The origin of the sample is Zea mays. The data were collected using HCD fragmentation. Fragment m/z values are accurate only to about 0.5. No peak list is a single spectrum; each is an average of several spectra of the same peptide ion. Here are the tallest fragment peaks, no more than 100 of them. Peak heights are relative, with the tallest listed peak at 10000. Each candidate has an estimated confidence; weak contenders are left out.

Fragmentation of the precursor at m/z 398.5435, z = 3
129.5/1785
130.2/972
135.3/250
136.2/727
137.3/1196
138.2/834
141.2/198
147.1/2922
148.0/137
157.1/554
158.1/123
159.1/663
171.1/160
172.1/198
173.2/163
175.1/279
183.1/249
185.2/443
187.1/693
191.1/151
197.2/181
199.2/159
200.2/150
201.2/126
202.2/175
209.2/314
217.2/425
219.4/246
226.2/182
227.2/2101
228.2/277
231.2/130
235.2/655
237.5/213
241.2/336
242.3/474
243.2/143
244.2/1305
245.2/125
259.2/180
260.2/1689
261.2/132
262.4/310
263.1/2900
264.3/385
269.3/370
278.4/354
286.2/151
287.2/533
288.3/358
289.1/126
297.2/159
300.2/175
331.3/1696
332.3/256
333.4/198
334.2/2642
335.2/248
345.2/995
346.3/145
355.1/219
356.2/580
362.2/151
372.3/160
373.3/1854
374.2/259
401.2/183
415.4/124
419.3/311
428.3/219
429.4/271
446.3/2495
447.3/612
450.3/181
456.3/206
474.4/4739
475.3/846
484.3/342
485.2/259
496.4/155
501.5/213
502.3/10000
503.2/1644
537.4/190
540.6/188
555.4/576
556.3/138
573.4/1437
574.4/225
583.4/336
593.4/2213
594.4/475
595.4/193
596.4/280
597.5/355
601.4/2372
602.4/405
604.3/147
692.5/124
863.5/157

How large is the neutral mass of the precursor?
A neutral mass of 1192.609 Da follows from (m/z − 1.00728) × 3.

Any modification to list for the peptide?
Modifications to report: none.

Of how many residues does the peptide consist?
Number of residues: 10.

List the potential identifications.
SREEVFDALK
ID confidence: confident
Lower-ranked matches: n/a

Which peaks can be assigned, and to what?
{"502.3": "b4", "474.4": "a4", "147.1": "y1", "446.3": "y4", "601.4": "b5", "593.4": "y5", "227.2": "b2-NH3", "373.3": "b3", "331.3": "y3", "260.2": "y2", "503.2": "b4 M+1", "244.2": "b2", "345.2": "a3", "130.2": "y1-NH3", "447.3": "y4 M+1", "356.2": "b3-NH3", "594.4": "y5 M+1", "602.4": "b5 M+1", "484.3": "b4-H2O", "374.2": "b3 M+1", "428.3": "y4-H2O"}

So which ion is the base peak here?
The m/z 502.3 peak is b4, meaning the first 4 residues (SREE), charge 1+.

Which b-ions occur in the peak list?
b2, b3, b4 and b5.